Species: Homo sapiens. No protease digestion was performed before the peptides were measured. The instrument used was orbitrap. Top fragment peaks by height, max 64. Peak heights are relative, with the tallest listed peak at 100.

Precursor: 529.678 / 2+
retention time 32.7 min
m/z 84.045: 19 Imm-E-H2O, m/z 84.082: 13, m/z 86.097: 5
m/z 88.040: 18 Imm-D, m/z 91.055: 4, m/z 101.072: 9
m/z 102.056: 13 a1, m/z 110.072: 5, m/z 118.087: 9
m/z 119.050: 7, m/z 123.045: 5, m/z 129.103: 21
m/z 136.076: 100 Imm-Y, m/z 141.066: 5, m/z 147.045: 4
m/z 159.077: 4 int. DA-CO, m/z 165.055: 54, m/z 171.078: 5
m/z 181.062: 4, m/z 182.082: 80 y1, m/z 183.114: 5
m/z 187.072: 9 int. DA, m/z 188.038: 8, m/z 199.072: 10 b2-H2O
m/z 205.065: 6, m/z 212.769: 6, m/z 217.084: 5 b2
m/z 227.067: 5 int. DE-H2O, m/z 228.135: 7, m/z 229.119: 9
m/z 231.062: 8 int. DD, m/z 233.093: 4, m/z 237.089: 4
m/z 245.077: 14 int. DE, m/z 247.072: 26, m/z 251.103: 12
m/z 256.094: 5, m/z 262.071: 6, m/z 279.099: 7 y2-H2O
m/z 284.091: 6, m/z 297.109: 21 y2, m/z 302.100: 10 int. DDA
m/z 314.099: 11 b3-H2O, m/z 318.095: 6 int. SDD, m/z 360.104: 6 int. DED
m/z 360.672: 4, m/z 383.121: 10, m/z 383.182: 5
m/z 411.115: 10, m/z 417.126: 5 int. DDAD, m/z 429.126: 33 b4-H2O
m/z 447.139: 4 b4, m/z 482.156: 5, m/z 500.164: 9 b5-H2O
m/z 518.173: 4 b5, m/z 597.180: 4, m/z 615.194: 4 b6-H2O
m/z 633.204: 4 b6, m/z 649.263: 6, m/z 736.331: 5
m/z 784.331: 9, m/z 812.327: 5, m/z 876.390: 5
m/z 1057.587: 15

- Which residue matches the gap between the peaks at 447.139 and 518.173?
  Gap: 71.034 | Match: alanine (A) | Residue mass: 71.037

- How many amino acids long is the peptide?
  9 amino acid residues.

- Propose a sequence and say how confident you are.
  #1 ESDDADEDY: 99%

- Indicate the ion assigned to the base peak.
  The ion Imm-Y gives the peak at m/z 136.076; it corresponds to the immonium ion of tyrosine.

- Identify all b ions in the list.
  b2, b4, b5 and b6.

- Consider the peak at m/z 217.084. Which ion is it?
  The signal at m/z 217.084 is annotated b2: the first 2 residues (ES), charge 1+.

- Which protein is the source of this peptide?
  Nuclear ubiquitous casein and cyclin-dependent kinase substrate 1 (NUCKS1, Q9H1E3), residues 18 to 26.